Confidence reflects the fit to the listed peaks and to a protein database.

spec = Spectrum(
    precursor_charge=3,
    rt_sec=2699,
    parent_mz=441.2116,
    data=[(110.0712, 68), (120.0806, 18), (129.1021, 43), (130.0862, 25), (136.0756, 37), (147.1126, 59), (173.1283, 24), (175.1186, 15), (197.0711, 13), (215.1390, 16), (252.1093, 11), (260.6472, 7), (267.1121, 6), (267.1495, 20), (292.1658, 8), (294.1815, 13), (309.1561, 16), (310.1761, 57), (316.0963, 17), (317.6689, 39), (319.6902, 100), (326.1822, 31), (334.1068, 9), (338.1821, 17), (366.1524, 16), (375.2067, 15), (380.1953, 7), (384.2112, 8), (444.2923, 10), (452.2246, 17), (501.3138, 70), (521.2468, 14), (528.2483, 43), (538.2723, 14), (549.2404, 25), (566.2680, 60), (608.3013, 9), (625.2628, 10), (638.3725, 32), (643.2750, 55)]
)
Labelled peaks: 110.07: immonium H; 129.10: y1-H2O+; 130.09: y1-NH3+; 136.08: immonium Y; 147.11: y1+; 173.13: a2+; 252.11: internal HN; 292.17: y2-H2O+; 310.18: y2+; 316.10: internal DSM-H2O; 334.11: internal DSM; 338.18: b3+; 366.15: internal HNN; 452.22: b4+; 528.25: y4+; 538.27: a5+; 549.24: b5-NH3+; 566.27: b5+; 625.26: y5-H2O+; 643.28: y5+
Interpretation: SIHNNLDSMYK
Probability correct: 99%
Not ruled out: none in contention
Mods: none; Elemental formula: C56H88N16O19S; Calculated mass: 1320.6132 Da; Precursor error: -0.2 ppm; Stretches of unproven order: S1-H3, S8-M9

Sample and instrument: For digestion, trypsin was used. Spectra from Orbitrap Exploris 480, fragmentation method HCD.